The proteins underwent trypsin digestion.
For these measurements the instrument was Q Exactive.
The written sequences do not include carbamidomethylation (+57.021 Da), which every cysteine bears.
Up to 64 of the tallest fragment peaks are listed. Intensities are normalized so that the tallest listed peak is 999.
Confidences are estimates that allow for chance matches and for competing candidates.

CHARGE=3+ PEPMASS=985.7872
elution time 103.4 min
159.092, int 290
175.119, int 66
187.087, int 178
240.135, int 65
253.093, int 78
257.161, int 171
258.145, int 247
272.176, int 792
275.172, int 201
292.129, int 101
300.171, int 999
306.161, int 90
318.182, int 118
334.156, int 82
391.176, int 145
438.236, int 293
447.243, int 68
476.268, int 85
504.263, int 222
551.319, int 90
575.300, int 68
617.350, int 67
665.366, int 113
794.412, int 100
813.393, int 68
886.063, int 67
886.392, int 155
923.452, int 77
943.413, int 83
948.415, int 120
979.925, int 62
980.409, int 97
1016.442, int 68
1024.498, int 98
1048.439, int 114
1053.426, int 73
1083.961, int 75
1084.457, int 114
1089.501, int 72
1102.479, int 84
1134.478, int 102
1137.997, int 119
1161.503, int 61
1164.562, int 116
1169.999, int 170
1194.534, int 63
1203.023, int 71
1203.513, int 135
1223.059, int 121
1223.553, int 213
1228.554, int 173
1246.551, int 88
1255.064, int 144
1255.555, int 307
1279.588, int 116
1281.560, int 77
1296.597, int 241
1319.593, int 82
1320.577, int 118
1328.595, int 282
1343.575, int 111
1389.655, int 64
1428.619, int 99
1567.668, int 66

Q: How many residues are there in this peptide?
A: Residue count: 25.

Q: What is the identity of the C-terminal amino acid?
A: The residue is lysine (K).

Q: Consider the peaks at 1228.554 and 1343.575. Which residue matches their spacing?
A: The difference is 115.021, which corresponds to aspartate (D), residue mass 115.027.

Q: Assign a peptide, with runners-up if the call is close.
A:
#1 IWFGLATAHDFESHDGM[Oxidation]TEENLYQK: 99%

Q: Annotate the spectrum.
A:
- 159.09: W immonium
- 253.09: int HD
- 257.16: y2-H2O
- 258.15: y2-NH3
- 272.18: a2
- 275.17: y2
- 292.13: int YQ
- 300.17: b2
- 306.16: int WF-CO
- 318.18: int FGL
- 334.16: int WF
- 391.18: int WFG
- 438.24: y3
- 447.24: b3
- 476.27: a4
- 504.26: b4
- 551.32: y4
- 617.35: b5
- 665.37: y5
- 794.41: y6
- 886.06: y23+++
- 886.39: y23+++ M+1
- 923.45: y7
- 979.93: y16++
- 1016.44: y17-CH4SO++
- 1024.50: y8
- 1048.44: y17++
- 1083.96: y18++
- 1084.46: y18++ M+1
- 1102.48: y19-CH4SO++
- 1134.48: y19++
- 1138.00: y20-CH4SO++
- 1161.50: y20-NH3++
- 1164.56: y10-CH4SO
- 1170.00: y20++
- 1203.02: b21++
- 1223.06: y22-CH4SO++
- 1223.55: y22-CH4SO++ M+1
- 1228.55: y10
- 1246.55: y22-NH3++
- 1255.06: y22++
- 1255.56: y22++ M+1
- 1279.59: y11-CH4SO
- 1296.60: y23-CH4SO++
- 1319.59: y23-H2O++
- 1328.60: y23++
- 1343.58: y11
- 1567.67: y13